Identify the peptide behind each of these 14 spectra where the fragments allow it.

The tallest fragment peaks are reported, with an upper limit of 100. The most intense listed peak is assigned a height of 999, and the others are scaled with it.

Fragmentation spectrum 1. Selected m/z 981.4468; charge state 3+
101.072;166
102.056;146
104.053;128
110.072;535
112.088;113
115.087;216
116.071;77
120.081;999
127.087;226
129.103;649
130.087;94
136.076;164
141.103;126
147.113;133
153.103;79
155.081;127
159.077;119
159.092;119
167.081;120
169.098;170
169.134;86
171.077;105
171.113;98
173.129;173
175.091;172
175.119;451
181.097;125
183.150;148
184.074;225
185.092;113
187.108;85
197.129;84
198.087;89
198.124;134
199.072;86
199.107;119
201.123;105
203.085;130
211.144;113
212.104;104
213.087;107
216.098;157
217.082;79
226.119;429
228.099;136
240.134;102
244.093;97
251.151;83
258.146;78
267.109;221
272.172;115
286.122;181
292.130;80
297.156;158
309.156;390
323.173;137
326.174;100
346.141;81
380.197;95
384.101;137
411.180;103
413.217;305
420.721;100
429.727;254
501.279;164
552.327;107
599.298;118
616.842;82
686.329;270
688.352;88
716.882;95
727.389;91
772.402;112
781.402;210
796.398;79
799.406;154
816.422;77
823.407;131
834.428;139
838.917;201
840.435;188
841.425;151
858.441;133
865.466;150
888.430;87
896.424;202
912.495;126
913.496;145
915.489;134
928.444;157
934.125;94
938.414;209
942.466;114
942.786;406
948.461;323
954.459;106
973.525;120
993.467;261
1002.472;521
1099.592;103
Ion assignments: 102.056 imm. E | 112.088 imm. R-NH3 | 120.081 imm. F | 175.119 y1 | 420.721 b7-H3PO4++ | 501.279 y5 | 616.842 y11++ | 716.882 y13++ | 727.389 y7-NH3 | 772.402 y14-H2O++ | 781.402 y14++ | 838.917 y15++ | 840.435 b7-H3PO4 | 896.424 y16++ | 938.414 b7 | 948.461 precursor-H3PO4+++ | 973.525 y9-NH3 | 993.467 y18-H2O++ | 1002.472 y18++
Leading candidate: RRTS[+79.9663]IEDPDDDEAEEIFVSRPTGAR selected as M+1 - 0.55; RRT[+79.9663]SIEDPDDDEAEEIFVSRPTGAR selected as M+1 - 0.35
Same sequence; the site is what is uncertain.

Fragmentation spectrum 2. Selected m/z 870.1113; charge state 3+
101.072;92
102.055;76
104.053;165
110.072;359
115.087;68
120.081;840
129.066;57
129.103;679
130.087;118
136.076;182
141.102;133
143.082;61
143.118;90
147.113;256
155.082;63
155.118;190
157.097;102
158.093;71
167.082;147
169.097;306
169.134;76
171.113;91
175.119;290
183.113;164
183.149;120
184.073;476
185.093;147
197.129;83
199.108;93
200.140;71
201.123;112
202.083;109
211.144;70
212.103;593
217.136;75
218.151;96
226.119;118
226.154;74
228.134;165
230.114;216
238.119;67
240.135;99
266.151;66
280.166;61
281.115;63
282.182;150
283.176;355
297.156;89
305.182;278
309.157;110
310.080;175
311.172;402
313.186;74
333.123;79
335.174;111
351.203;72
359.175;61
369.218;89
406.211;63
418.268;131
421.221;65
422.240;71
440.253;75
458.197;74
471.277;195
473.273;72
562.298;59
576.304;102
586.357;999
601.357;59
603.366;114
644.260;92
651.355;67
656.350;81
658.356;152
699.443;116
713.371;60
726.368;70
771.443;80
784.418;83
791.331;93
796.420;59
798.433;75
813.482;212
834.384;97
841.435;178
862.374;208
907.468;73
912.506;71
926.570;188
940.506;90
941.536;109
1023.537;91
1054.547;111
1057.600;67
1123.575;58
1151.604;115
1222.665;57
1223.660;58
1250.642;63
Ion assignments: 101.072 a2 | 104.053 imm. M | 120.081 imm. F | 129.066 b2 | 129.103 y1-H2O | 130.087 y1-NH3 | 147.113 y1 | 200.140 y2-H2O | 201.123 y2-NH3 | 212.103 b3-H3PO4 | 218.151 y2 | 226.119 PAG internal | 228.134 AGV internal | 282.182 IPA internal | 297.156 PAGA internal | 305.182 y3 | 310.080 b3 | 311.172 b4-H3PO4 | 333.123 NSM internal | 359.175 MLN internal | 418.268 y4 | 440.253 PALSA internal | 576.304 b13-H3PO4++ | 586.357 y6 | 651.355 b7-H3PO4 | 656.350 PSRFPA internal | 699.443 y7 | 726.368 b16-H3PO4++ | 798.433 b8-H3PO4 | 813.482 y8 | 926.570 y9 | 1023.537 b11-H3PO4 | 1057.600 y10 | 1151.604 b13-H3PO4
Leading candidate: AGT[+79.9663]VPSRFPAGAGVNSMLNIPALSAK selected as M+2 - 0.50; AGTVPS[+79.9663]RFPAGAGVNSMLNIPALSAK selected as M+2 - 0.45
Same sequence; the site is what is uncertain.

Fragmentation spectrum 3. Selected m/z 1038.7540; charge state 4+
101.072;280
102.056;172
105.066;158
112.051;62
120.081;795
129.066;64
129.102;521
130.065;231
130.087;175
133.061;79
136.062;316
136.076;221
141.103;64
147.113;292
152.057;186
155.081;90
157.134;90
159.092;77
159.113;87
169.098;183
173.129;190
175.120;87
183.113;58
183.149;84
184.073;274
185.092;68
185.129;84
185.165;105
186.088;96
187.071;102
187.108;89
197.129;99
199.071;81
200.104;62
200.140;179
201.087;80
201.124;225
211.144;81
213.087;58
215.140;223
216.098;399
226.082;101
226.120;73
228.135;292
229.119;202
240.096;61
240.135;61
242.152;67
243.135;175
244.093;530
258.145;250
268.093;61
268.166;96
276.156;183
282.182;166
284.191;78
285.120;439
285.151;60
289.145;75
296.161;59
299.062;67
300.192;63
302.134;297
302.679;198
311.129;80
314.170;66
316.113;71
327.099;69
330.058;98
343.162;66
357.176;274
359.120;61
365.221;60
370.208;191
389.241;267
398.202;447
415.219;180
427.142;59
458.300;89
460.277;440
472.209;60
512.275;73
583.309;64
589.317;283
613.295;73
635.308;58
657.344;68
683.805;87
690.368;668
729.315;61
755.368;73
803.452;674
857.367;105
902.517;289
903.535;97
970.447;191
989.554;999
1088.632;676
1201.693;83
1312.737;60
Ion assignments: 101.072 imm. Q | 102.056 imm. E | 129.102 y1-H2O | 130.087 y1-NH3 | 147.113 y1 | 199.071 b2-NH3 | 200.104 AAG internal | 216.098 b2 | 258.145 y2-H2O | 276.156 y2 | 282.182 LVS-H2O internal | 285.120 b3-H3PO4 | 296.161 EAL-H2O internal | 300.192 LVS internal | 302.134 TEA internal | 314.170 EAL internal | 316.113 GEE internal | 343.162 NID internal | 357.176 ENI internal | 359.120 NDE internal | 370.208 LNAA internal | 389.241 y3 | 398.202 b4-H3PO4 | 415.219 LTEA internal | 460.277 y4 | 589.317 y5 | 613.295 b6-H3PO4 | 690.368 y6 | 803.452 y7 | 857.367 b8-H3PO4 | 902.517 y8 | 970.447 b9-H3PO4 | 989.554 y9 | 1312.737 y12-NH3
Leading candidate: SQS[+79.9663]LTNDELLNAAGEELKNQDENIDQLVSVLTEALEK selected as M+1 - 0.65; SQSLT[+79.9663]NDELLNAAGEELKNQDENIDQLVSVLTEALEK selected as M+1 - 0.10
Same sequence; the site is what is uncertain.

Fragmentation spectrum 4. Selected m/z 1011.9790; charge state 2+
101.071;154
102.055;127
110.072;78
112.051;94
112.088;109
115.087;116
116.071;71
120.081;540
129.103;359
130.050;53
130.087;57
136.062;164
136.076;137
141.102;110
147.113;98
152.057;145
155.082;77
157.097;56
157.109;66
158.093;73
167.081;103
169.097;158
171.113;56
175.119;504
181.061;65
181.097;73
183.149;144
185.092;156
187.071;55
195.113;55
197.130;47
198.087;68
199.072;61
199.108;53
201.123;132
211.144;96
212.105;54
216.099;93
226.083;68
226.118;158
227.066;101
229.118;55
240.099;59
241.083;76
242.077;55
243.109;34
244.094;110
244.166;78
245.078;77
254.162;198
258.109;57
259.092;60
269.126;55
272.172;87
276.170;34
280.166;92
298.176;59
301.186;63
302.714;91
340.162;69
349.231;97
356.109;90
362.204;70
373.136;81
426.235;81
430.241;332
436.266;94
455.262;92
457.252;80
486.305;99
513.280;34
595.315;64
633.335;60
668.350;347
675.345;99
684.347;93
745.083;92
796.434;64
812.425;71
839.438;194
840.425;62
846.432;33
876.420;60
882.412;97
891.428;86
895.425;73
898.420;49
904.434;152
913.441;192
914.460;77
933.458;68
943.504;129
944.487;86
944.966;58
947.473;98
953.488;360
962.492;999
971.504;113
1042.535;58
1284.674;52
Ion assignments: 102.055 imm. E | 112.088 imm. R-NH3 | 157.109 y1-H2O | 158.093 y1-NH3 | 175.119 y1 | 254.162 b2 | 276.170 y2 | 349.231 b3-H2O | 436.266 b4-H3PO4 | 513.280 y5-H2O | 675.345 y7 | 962.492 precursor-H3PO4++ | 1042.535 y11
Leading candidate: RPIS[+79.9663]MESVVGPNGSPASTR selected as M+1 - 0.35; RPISMES[+79.9663]VVGPNGSPASTR selected as M+1 - 0.35
Same sequence; the site is what is uncertain.

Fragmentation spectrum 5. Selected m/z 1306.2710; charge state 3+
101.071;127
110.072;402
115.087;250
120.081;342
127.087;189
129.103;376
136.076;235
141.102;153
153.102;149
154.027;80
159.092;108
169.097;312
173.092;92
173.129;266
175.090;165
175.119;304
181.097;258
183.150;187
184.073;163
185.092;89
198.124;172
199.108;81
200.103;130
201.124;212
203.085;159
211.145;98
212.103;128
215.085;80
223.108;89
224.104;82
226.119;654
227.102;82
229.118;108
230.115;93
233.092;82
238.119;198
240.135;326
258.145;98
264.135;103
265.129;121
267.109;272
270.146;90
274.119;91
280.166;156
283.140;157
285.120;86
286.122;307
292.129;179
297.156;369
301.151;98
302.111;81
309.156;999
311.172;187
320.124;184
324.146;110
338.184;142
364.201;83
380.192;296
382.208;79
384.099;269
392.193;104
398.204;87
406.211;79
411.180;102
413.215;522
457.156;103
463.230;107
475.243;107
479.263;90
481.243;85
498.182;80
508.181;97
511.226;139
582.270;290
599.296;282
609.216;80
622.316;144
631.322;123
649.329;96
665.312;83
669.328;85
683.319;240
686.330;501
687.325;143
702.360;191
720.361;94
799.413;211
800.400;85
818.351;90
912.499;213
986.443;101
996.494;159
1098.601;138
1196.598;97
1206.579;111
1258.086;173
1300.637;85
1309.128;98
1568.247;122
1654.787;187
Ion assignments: 101.071 imm. Q | 110.072 imm. H | 120.081 imm. F | 129.103 y1-H2O | 159.092 imm. W | 175.090 a2 | 203.085 b2 | 212.103 ATG-H2O internal | 230.115 ATG internal | 258.145 y2-H2O | 274.119 GFS-H2O internal | 283.140 QAT-H2O internal | 286.122 b3-H3PO4 | 292.129 GFS internal | 297.156 PQA internal | 301.151 QAT internal | 384.099 b3 | 398.204 PQAT internal | 411.180 SWH internal | 413.215 y3 | 582.270 b6-H3PO4 | 599.296 y4 | 609.216 b5 | 683.319 b7-H3PO4 | 686.330 y5 | 799.413 y6 | 912.499 y7 | 1098.601 y9 | 1300.637 y24-NH3++ | 1309.128 y24++ | 1568.247 y29++
Leading candidate: AMT[+79.9663]PQATGFSQVSQRPMAANESTGSAMSVLLSWHEK selected as M+1 - 0.90
Modified residues: phosphorylation on T3 | Backbone bonds with an ion: 11 of 35

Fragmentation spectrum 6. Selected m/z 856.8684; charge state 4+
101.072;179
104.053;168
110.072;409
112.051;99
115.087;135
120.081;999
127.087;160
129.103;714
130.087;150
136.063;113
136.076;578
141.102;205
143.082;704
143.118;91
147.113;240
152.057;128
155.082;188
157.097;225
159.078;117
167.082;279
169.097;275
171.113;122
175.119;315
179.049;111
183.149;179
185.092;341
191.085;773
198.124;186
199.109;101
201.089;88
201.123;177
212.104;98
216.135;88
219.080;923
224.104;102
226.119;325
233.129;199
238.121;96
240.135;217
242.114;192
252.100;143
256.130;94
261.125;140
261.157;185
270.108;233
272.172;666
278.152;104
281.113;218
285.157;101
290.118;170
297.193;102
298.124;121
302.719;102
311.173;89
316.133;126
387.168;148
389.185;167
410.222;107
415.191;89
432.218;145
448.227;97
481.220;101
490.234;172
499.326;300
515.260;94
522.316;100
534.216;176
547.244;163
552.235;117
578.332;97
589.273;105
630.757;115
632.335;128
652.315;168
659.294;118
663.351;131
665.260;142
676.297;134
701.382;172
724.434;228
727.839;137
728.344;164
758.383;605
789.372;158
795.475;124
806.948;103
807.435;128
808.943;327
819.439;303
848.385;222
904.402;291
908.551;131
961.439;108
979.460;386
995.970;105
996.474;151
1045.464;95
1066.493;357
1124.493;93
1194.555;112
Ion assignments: 101.072 imm. Q | 104.053 imm. M | 110.072 imm. H | 136.076 imm. Y | 175.119 y1 | 191.085 a2 | 219.080 b2 | 224.104 PGS-H2O internal | 238.121 TPG-H2O internal | 242.114 PGS internal | 256.130 TPG internal | 261.125 y6+++ | 272.172 y2 | 290.118 b3 | 387.168 b4 | 389.185 PYQ internal | 490.234 y8++ | 515.260 y4 | 589.273 y10-NH3++ | 652.315 y5 | 727.839 y12++ | 728.344 y12++ M+1 | 848.385 y15++ | 961.439 y8-H2O | 979.460 y8 | 995.970 y18++ | 996.474 y18++ M+1 | 1066.493 y9 | 1194.555 y10
Leading candidate: SMAPS[+79.9663]MASASGMRSPPTPGSPYQSPTEHNEPR selected as M+2 - 0.25; SMAPSMASASGMRS[+79.9663]PPTPGSPYQSPTEHNEPR selected as M+2 - 0.25; SMAPSMAS[+79.9663]ASGMRSPPTPGSPYQSPTEHNEPR selected as M+2 - 0.25; SMAPSMASAS[+79.9663]GMRSPPTPGSPYQSPTEHNEPR selected as M+2 - 0.10
Same sequence; the site is what is uncertain.

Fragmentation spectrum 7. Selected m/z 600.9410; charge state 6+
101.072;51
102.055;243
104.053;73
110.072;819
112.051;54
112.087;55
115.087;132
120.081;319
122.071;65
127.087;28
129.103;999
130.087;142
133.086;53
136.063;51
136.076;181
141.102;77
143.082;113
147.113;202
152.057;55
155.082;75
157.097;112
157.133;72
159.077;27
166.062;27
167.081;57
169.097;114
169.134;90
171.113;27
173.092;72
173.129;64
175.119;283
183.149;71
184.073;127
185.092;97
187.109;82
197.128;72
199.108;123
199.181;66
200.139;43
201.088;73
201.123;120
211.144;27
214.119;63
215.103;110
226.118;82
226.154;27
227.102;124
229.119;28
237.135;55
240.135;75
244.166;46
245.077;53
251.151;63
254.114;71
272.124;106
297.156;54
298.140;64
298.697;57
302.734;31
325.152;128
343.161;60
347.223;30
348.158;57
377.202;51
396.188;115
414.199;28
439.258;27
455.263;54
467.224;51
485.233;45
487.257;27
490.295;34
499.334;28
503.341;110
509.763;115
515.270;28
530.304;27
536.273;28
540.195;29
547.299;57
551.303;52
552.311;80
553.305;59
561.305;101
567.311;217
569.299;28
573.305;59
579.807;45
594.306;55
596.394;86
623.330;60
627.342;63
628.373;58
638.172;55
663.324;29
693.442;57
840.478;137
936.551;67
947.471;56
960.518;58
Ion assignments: 102.055 a1 | 110.072 imm. H | 120.081 imm. F | 129.103 y1-H2O | 130.087 y1-NH3 | 147.113 y1 | 173.092 a2 | 201.088 b2 | 214.119 AAA internal | 237.135 y4-NH3++ | 254.114 b3-H2O | 272.124 b3 | 298.140 EAP internal | 325.152 b4-H2O | 343.161 b4 | 377.202 y3 | 396.188 b5-H2O | 414.199 b5 | 439.258 EPVI internal | 467.224 b6-H2O | 485.233 b6 | 490.295 y4 | 627.342 y5 | 638.172 PES[+79.9663]ED internal | 936.551 y8
Leading candidate: EAAAAAAAEKGEEDEAPES[+79.9663]EDVHFEPVIHLTEK selected as M+1 - 0.90
Modified residues: phosphorylation on S19 | Backbone bonds with an ion: 10 of 32

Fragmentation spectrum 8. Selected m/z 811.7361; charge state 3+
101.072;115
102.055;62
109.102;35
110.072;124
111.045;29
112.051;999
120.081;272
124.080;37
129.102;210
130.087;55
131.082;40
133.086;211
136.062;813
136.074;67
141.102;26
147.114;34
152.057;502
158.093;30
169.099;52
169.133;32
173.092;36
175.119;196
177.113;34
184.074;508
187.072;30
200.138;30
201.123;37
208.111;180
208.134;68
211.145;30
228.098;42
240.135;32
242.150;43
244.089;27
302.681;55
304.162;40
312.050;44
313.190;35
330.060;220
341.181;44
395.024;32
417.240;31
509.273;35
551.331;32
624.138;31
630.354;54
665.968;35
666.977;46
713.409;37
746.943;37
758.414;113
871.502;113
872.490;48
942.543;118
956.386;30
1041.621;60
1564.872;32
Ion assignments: 101.072 imm. Q | 102.055 imm. E | 110.072 imm. H | 131.082 a2 | 158.093 y1-NH3 | 175.119 y1 | 228.098 b3-H2O | 304.162 y2 | 341.181 b4-H2O | 417.240 y3 | 630.354 y5 | 758.414 y6 | 871.502 y7 | 942.543 y8 | 1041.621 y9
Leading candidate: SASIAQVHDTAT[+79.9663]QVALQNVIER selected as M+2 - 0.25; S[+79.9663]ASIAQVHDTATQVALQNVIER selected as M+2 - 0.25; SASIAQVHDT[+79.9663]ATQVALQNVIER selected as M+2 - 0.20; SAS[+79.9663]IAQVHDTATQVALQNVIER selected as M+2 - 0.10
Same sequence; the site is what is uncertain.

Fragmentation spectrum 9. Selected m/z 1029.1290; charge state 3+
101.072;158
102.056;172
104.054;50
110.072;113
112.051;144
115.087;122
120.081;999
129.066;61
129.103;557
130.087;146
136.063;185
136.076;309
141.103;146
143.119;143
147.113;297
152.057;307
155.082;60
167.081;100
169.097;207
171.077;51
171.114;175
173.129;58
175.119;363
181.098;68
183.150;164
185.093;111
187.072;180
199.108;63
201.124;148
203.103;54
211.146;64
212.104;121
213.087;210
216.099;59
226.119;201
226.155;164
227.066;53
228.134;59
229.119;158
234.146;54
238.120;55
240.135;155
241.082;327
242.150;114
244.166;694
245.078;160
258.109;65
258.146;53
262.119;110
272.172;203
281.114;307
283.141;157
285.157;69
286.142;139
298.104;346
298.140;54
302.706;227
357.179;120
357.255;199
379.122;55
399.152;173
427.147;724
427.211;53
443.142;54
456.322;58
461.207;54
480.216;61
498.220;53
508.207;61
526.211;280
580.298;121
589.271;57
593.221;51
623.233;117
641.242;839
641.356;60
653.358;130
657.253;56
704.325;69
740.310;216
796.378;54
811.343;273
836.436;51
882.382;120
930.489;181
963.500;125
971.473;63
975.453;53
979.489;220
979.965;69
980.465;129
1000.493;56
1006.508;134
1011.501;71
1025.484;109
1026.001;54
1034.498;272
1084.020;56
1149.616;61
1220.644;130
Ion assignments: 101.072 a2 | 102.056 imm. E | 110.072 imm. H | 129.066 b2 | 129.103 y1-H2O | 130.087 y1-NH3 | 147.113 y1 | 234.146 y2 | 258.109 b3 | 580.298 y6 | 796.378 y8 | 1006.508 y10 | 1034.498 y20-H3PO4++
Leading candidate: AGEDEDTTVPDDASIRSHT[+79.9663]PLTDSTASSK selected as M+2 - 0.65; AGEDEDTTVPDDASIRS[+79.9663]HTPLTDSTASSK selected as M+2 - 0.10; AGEDEDTTVPDDAS[+79.9663]IRSHTPLTDSTASSK selected as M+2 - 0.05
Same sequence; the site is what is uncertain.

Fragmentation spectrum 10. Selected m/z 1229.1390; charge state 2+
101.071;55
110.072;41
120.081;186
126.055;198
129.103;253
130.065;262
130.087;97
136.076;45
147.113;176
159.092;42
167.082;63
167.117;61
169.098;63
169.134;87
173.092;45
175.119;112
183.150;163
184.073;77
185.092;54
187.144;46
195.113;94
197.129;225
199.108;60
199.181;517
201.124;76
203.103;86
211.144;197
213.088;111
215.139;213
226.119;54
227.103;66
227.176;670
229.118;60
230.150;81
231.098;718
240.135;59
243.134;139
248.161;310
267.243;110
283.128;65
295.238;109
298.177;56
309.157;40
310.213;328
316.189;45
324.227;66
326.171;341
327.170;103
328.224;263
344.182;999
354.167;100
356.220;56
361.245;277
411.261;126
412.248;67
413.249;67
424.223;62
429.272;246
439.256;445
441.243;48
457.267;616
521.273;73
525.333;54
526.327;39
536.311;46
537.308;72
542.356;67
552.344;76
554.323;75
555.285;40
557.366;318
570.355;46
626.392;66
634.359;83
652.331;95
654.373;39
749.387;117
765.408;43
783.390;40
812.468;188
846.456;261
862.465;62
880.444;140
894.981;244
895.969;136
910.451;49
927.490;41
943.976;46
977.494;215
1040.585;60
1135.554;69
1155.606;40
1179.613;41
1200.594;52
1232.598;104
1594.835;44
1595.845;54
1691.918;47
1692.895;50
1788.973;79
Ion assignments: 101.071 imm. Q | 129.103 y1-H2O | 130.087 y1-NH3 | 147.113 y1 | 159.092 imm. W | 199.181 a2 | 227.176 b2 | 230.150 y2-H2O | 248.161 y2 | 309.157 PTQ-H2O internal | 310.213 b3-H2O | 326.171 ITE-H2O internal | 327.170 PTQ internal | 328.224 b3 | 344.182 ITE internal | 361.245 y3 | 411.261 PVLT internal | 424.223 PPTQ internal | 429.272 a4 | 439.256 b4-H2O | 457.267 b4 | 521.273 PPPTQ internal | 537.308 PPTQL internal | 542.356 a5 | 552.344 b5-H2O | 557.366 y5 | 570.355 b5 | 626.392 y6-H3PO4 | 634.359 PPPTQL internal | 652.331 PPTQLD internal | 812.468 y7-H3PO4 | 846.456 y15-H3PO4++ | 894.981 y16-H3PO4++ | 910.451 y7 | 927.490 y8-H3PO4 | 943.976 y16++ | 1040.585 y9-H3PO4 | 1155.606 y10-H3PO4 | 1691.918 y15-H3PO4 | 1788.973 y16-H3PO4
Leading candidate: IITELPPPTQLDLDWS[+79.9663]PVLTK selected as M+1 - 0.99
Modified residues: phosphorylation on S16 | Backbone bonds with an ion: 9 of 20

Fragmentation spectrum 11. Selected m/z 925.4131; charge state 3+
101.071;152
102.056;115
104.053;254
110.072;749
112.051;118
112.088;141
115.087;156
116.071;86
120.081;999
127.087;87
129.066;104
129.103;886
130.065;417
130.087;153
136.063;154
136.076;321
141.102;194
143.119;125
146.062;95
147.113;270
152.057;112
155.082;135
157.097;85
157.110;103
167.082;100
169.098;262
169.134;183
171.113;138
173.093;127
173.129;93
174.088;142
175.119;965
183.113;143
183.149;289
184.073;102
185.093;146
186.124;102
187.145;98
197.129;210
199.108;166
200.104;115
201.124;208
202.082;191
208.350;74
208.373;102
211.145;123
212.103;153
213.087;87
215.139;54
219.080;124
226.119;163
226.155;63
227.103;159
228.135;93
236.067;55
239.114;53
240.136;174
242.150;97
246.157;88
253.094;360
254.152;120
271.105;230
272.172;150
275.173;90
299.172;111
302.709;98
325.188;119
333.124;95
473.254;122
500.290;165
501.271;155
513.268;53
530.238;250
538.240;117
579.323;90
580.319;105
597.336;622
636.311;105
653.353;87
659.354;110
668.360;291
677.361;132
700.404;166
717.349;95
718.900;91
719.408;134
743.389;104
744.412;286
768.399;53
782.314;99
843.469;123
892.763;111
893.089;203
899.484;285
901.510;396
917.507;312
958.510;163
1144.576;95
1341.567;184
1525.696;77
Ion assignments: 102.056 imm. E | 110.072 imm. H | 112.088 imm. R-NH3 | 120.081 imm. F | 157.110 y1-H2O | 174.088 a2 | 175.119 y1 | 184.073 b2-H2O | 202.082 b2 | 271.105 b3-H2O | 299.172 y5++ | 500.290 y4 | 579.323 y5-H2O | 580.319 y5-NH3 | 597.336 y5 | 744.412 y6 | 843.469 y7 | 958.510 y8 | 1144.576 y9 | 1525.696 y12
Leading candidate: NSSFS[+79.9663]GSISSTLHDEWDVFPPLDR selected as M+1 - 0.25; NSS[+79.9663]FSGSISSTLHDEWDVFPPLDR selected as M+1 - 0.20; NSSFSGS[+79.9663]ISSTLHDEWDVFPPLDR selected as M+1 - 0.15; NSSFSGSIS[+79.9663]STLHDEWDVFPPLDR selected as M+1 - 0.10
Same sequence; the site is what is uncertain.

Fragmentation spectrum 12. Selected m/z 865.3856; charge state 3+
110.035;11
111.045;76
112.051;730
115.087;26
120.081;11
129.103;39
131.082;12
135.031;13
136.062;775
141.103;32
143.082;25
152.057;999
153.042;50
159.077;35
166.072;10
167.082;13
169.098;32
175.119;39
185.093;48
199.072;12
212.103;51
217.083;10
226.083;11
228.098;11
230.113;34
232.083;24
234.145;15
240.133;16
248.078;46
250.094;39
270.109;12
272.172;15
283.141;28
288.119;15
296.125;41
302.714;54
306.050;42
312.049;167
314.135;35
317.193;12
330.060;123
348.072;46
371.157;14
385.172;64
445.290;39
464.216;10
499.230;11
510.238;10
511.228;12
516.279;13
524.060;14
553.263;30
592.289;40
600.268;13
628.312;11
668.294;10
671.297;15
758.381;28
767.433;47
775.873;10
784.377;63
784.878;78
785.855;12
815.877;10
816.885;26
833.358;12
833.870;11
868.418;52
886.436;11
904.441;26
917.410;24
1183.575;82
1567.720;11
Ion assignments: 115.087 a2 | 143.082 b2 | 175.119 y1 | 212.103 b3-H2O | 230.113 b3 | 283.141 b4-H2O | 317.193 y3 | 445.290 y4 | 592.289 y11-H3PO4++ | 600.268 b7-H2O | 668.294 y12-NH3++ | 671.297 b8-H2O | 758.381 y7-H3PO4 | 784.377 y15-H3PO4++ | 784.878 y15-H3PO4++ M+1 | 833.358 y15++ | 868.418 y17-H3PO4++ | 886.436 y8-H3PO4 | 917.410 y17++ | 1183.575 y11-H3PO4 | 1567.720 y15-H3PO4
Leading candidate: AASASETAAPAPSEAPAEQES[+79.9663]DKAAR selected as M+1 - 0.90
Modified residues: phosphorylation on S21 | Backbone bonds with an ion: 7 of 25

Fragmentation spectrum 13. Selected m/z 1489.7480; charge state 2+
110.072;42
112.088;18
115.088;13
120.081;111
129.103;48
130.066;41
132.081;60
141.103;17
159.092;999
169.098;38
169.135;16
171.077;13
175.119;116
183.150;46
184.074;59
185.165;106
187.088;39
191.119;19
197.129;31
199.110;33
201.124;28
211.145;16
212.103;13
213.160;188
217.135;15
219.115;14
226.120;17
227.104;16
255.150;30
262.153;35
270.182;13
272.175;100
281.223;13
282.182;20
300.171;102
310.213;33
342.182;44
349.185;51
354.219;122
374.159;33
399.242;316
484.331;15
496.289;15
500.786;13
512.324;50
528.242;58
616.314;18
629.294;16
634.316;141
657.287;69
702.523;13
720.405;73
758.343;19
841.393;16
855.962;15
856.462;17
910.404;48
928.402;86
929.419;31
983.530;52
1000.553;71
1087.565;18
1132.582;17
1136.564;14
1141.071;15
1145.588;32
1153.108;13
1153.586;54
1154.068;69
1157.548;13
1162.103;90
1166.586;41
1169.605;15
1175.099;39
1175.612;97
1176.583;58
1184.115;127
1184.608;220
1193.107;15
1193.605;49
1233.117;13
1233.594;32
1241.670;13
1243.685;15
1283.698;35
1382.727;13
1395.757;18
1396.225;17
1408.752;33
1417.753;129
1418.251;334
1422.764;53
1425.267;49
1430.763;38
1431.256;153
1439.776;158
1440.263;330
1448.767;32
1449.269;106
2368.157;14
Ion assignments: 112.088 imm. R-NH3 | 120.081 imm. F | 159.092 imm. W | 169.135 PV-CO internal | 175.119 y1 | 183.150 LP-CO internal | 185.165 a2 | 197.129 PV internal | 199.110 TP internal | 211.145 LP internal | 213.160 b2 | 262.153 y2 | 272.175 LW-CO internal | 300.171 LW internal | 342.182 PPF internal | 349.185 y3 | 399.242 b3 | 484.331 a4 | 512.324 b4 | 616.314 y6-H2O | 634.316 y6 | 657.287 PPFGEE internal | 720.405 y14++ | 855.962 y17-H3PO4++ | 856.462 y17-H3PO4++ M+1 | 983.530 y9-NH3 | 1000.553 y9 | 1184.115 y23-H3PO4++ | 1184.608 y23-H3PO4++ M+1 | 1243.685 y12 | 1422.764 y14-NH3 | 1439.776 y14 | 2368.157 y22
Leading candidate: VLWLPPFGEETTS[+79.9663]PVAATPIRPSTSSR selected as M+2 - 0.75; VLWLPPFGEET[+79.9663]TSPVAATPIRPSTSSR selected as M+2 - 0.10; VLWLPPFGEETT[+79.9663]SPVAATPIRPSTSSR selected as M+2 - 0.05
Same sequence; the site is what is uncertain.

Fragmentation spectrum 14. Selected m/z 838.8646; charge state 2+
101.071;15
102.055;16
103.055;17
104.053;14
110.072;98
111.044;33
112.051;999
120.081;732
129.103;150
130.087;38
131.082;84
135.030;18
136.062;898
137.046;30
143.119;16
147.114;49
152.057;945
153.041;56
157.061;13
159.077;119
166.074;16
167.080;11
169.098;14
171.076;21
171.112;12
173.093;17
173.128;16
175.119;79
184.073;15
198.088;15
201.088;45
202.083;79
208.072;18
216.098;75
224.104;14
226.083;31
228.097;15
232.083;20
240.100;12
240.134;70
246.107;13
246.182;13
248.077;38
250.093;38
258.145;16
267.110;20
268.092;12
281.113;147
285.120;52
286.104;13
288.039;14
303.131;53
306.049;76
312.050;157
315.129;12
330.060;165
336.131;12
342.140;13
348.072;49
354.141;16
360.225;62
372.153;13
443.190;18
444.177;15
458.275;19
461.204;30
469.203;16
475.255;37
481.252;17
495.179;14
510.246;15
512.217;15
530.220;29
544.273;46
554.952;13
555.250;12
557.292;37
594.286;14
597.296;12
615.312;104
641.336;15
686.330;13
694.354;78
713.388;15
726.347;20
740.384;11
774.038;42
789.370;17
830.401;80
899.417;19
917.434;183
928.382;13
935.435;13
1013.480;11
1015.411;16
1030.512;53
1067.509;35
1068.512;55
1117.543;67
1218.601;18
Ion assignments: 101.071 imm. Q | 129.103 y1-H2O | 130.087 y1-NH3 | 131.082 a2 | 147.114 y1 | 159.077 b2 | 228.097 b3-H2O | 246.107 b3 | 246.182 y2 | 342.140 b4-H2O | 360.225 y3 | 443.190 b5-H2O | 444.177 b5-NH3 | 461.204 b5 | 475.255 y4 | 530.220 b6-H2O | 544.273 y5-H3PO4 | 615.312 y6-H3PO4 | 789.370 precursor-H3PO4++ | 830.401 y8-H3PO4 | 917.434 y9-H3PO4 | 928.382 y8 | 1015.411 y9 | 1030.512 y10-H3PO4 | 1117.543 y11-H3PO4 | 1218.601 y12-H3PO4
Leading candidate: SASNTSLSSQAS[+79.9663]DNVK selected as M+1 - 0.95
Modified residues: phosphorylation on S12 | Backbone bonds with an ion: 9 of 15

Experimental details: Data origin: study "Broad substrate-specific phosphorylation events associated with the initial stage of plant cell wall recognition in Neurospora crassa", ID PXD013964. Species sampled: Neurospora crassa. For digestion, trypsin was used. Tandem mass spectra were obtained on Q Exactive.